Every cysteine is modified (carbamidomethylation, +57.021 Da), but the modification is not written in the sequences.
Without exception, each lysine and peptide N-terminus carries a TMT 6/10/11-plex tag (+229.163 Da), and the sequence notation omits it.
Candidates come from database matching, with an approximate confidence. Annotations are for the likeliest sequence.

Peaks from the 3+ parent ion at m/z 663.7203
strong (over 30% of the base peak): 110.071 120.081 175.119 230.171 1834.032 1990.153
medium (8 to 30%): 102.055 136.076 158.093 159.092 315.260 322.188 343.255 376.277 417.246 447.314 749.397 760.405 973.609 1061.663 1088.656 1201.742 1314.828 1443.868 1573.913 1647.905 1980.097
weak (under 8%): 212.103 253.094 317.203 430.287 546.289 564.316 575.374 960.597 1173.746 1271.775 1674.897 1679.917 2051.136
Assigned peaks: 175.119 = y1+, 417.246 = y3+, 546.289 = y4+, 343.255 = b1+, 960.597 = b4+, 1088.656 = b5+, 1201.742 = b6+, 1314.828 = b7+, 1443.868 = b8+, 158.093 = y1-NH3+, 315.260 = a1+, 1173.746 = a6+, 102.055 = Imm-E, 230.171 = tag ion
Candidate sequences:
- IMEKQLLEELER 99%
Modifications: only the fixed ones
Chemical formula: C82[13C]8H155N19[15N]2O26S
Theoretical neutral mass: 1988.1382 Da
Cleavages seen: 8 of 11
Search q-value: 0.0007
Measured neutral mass: 1988.139 Da

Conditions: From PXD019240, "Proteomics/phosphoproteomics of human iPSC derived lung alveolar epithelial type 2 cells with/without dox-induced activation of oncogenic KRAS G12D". The sample was prepared from Homo sapiens. Human iPSC-derived alveolar epithelial type 2 cells (iAEC2s) engineered with a doxycycline-inducible oncogenic KRAS G12D cassette were used to model the earliest events of lung adenocarcinoma initiation. Dox-exposed and vehicle-exposed cells were compared by TMT-labelled deep proteomics and phosphoproteomics; all eight samples were pooled in one TMT set, so every run holds both conditions. Recorded for this sample: strain: iPSC line with NKX2-1 GFP and SFTPC tdTomato reporters; material: iPSC-derived alveolar epithelial type 2 cells; genotype: doxycycline-inducible KRAS G12D in AAVS1; extract: whole proteome; tmt mix: doxycycline vs vehicle. Enzymatic digestion was performed using trypsin. Mass spectrometer: Q Exactive HF-X. The peak lists were processed by MaxQuant, which moves fragments of known charge to their 1+ m/z.